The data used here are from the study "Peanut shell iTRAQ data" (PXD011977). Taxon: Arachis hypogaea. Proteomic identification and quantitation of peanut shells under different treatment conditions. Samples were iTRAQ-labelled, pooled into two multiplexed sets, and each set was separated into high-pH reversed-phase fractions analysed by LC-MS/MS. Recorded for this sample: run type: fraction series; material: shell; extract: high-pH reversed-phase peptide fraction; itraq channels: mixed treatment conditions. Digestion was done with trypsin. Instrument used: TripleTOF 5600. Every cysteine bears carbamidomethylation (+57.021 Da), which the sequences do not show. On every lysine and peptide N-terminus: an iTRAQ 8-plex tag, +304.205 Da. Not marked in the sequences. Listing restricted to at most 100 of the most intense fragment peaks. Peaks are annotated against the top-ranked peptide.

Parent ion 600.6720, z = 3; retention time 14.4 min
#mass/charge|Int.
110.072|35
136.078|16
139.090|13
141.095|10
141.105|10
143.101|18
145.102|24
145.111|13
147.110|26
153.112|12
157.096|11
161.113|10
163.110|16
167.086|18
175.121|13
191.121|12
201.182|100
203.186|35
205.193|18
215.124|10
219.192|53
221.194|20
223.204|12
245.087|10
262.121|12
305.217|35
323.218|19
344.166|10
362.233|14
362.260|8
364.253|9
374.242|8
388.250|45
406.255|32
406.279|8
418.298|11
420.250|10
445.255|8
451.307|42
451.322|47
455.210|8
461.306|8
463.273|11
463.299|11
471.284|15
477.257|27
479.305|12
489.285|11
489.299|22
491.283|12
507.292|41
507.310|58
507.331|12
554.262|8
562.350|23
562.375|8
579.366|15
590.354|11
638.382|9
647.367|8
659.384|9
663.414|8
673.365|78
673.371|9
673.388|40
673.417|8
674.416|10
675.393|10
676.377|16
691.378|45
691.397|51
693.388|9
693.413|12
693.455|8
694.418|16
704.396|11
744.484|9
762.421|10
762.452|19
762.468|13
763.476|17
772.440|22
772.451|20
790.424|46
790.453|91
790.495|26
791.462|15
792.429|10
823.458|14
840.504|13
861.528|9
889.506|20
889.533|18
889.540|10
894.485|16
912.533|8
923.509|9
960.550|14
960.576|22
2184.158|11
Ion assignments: 406.255 is b1, 451.322 is y1, 479.305 is a2, 489.299 is b2-H2O, 507.310 is b2, 562.350 is y2-NH3, 579.366 is y2, 638.382 is y9-H2O++, 647.367 is y9++, 673.388 is b4-H2O, 691.397 is b4, 693.413 is y3, 762.468 is a5, 772.451 is b5-H2O, 790.453 is b5, 791.462 is b5 13C, 823.458 is y4-NH3, 840.504 is y4, 889.533 is b6, 894.485 is y5-NH3, 960.576 is b7
Proposed peptide: TTPSVVAFNQK [fairly confident, 90%]
Mods: only the fixed ones
Molecular formula: C67[13C]14H134N20[15N]2O23
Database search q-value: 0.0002
Neutral mass: 1798.994 Da
Order not fixed by the main ion series: P3-S4